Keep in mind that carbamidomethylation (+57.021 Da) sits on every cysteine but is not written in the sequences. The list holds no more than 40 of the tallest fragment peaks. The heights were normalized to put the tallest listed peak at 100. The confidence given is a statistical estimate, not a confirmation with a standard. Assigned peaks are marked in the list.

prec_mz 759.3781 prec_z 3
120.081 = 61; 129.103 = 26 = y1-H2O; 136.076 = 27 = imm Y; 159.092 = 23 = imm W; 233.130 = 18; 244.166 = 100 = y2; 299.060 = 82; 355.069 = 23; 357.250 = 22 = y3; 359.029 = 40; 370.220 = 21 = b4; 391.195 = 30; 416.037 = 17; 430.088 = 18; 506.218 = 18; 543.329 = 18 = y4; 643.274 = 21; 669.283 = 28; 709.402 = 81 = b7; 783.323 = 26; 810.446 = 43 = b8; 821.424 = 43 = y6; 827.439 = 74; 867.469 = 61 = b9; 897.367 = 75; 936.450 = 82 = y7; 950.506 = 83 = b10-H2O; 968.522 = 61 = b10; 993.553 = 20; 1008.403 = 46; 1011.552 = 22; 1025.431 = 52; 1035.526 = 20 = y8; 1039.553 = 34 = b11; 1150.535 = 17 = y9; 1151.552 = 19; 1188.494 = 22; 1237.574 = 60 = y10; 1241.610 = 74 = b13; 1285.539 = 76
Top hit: AAARPLETGTASDVDYDWLPK, probability 99%
Formula: C101H154N26O34; Source protein: Translocon-associated protein subunit alpha (LOC113498050, A0A7E5W099); Organism: Trichoplusia ni; Observed mass: 2275.112 Da

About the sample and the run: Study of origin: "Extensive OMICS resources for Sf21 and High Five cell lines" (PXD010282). Species in the dataset: Spodoptera frugiperda and Trichoplusia ni. Recorded for this sample: strain: High Five; material: cells; extract: tryptic peptides, high pH reversed-phase prefractionated; method: MaxQuant Andromeda peak list, HCD FTMS. The proteins had been digested by trypsin. Fragments with a clear isotope pattern were recalculated as singly charged ions.